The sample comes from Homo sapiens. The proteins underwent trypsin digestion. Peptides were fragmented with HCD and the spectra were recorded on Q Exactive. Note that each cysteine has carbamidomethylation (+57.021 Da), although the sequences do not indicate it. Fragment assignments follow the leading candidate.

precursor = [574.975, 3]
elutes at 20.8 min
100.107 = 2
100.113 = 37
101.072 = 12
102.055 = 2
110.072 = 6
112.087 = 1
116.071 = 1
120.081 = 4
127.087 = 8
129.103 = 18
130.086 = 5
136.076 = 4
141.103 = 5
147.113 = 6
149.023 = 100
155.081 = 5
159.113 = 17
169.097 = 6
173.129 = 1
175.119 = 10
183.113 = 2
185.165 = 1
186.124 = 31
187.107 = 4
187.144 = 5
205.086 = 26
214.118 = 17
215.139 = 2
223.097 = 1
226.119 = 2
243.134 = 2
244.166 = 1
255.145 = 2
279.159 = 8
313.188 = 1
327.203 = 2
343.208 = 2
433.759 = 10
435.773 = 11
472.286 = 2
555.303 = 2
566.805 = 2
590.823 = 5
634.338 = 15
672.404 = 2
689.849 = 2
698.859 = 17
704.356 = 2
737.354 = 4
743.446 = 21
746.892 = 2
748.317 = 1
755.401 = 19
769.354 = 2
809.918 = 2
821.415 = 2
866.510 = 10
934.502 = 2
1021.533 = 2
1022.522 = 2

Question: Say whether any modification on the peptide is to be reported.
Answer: No.

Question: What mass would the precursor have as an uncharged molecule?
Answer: Applying (m/z − 1.00728) × 3 yields 1721.903 Da.

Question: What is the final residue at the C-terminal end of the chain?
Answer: R, arginine.

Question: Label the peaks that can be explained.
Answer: 186.124 = a(2); 755.401 = y(13)²⁺; 214.118 = b(2); 698.859 = y(12)²⁺; 634.338 = y(11)²⁺; 175.119 = y(1); 110.072 = imm H; 590.823 = y(10)²⁺; 689.849 = y(12)-H2O²⁺; 327.203 = b(3); 555.303 = y(9)²⁺; 102.055 = imm E; 746.892 = y(13)-NH3²⁺; 343.208 = y(3); 112.087 = imm R-NH3

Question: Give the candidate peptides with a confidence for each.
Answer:
1) NVIESATVCHLRPAR	0.99